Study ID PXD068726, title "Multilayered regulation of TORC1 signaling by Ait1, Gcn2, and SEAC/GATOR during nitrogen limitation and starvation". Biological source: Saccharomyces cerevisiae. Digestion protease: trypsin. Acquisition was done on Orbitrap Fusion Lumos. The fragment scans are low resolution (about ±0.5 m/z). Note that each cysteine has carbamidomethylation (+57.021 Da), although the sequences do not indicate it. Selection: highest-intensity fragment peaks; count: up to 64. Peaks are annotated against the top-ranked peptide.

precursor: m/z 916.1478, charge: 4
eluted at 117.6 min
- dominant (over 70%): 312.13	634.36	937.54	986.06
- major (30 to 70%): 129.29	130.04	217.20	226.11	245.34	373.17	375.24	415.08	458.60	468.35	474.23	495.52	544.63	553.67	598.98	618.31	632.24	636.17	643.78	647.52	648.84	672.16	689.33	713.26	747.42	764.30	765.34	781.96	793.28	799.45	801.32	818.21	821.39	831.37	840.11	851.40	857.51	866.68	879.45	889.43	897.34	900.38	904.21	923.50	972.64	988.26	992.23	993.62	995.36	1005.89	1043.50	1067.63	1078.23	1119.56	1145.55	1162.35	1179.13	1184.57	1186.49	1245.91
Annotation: 632.24 y5, 747.42 y6, 818.21 y7, 889.43 y8, 415.08 b4, 672.16 b7
Peptide matches:
1. IGPFADASYKEGEVEPVDMY(ph)T(ph)PDTAADEEARK: 0.30
2. IGPFADASYKEGEVEPVDMYT(ph)PDT(ph)AADEEARK: 0.25
3. IGPFADAS(ph)YKEGEVEPVDMY(ph)TPDTAADEEARK: 0.05
4. IGPFADAS(ph)YKEGEVEPVDMYT(ph)PDTAADEEARK: 0.05
Positional isomers that this scan does not fully resolve.
Observed mass: 3660.562 Da